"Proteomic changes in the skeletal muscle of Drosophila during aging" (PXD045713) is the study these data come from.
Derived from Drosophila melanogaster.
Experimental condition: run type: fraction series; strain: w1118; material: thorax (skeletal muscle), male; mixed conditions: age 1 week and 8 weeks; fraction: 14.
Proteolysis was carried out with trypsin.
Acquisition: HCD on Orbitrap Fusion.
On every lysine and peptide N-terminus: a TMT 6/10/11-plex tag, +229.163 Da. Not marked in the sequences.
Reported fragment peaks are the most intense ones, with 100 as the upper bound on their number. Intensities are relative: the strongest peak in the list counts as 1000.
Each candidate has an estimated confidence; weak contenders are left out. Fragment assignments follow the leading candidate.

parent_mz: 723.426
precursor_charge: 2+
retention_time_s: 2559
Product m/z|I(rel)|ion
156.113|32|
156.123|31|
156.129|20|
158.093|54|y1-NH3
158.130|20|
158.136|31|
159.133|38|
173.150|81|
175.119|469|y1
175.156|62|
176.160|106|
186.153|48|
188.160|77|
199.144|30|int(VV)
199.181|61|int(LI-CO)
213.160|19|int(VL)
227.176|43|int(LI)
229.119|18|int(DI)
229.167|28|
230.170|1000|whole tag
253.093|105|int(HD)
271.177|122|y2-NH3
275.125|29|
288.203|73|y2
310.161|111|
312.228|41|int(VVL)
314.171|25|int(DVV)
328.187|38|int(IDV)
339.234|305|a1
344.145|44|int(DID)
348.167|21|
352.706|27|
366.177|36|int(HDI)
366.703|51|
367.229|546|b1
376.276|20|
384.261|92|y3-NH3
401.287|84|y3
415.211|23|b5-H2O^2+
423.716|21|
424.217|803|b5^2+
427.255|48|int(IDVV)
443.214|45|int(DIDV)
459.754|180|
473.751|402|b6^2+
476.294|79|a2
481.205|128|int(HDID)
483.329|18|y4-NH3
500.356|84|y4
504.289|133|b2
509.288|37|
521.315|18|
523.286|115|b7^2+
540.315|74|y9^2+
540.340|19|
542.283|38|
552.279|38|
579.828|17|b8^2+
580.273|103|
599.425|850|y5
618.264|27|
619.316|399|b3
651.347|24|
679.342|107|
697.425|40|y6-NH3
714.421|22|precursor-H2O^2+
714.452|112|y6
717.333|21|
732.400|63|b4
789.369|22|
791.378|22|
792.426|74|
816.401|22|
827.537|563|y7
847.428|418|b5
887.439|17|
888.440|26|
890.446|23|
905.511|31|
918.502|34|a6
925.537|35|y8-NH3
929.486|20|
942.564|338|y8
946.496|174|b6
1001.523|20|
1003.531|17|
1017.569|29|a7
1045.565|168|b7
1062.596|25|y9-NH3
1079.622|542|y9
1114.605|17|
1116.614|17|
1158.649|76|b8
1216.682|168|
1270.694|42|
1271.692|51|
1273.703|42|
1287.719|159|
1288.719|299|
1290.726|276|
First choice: HHDIDVVLIR
Reliability: 0.99
Modified residues: only the fixed ones
Chemical formula: C62[13C]4H109N18[15N]O17
Calculated monoisotopic mass: 1444.8353 Da
Explained intensity: 76%
Cleavages seen: 9 of 9
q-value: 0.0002
Protein match: Isocitrate dehydrogenase (NAD(+)) 3 non-catalytic subunit gamma, isoform A (Idh3g, Q8MT18)
Protein positions: 161-170
Observed mass: 1444.837 Da
Residues whose order the peaks leave open: none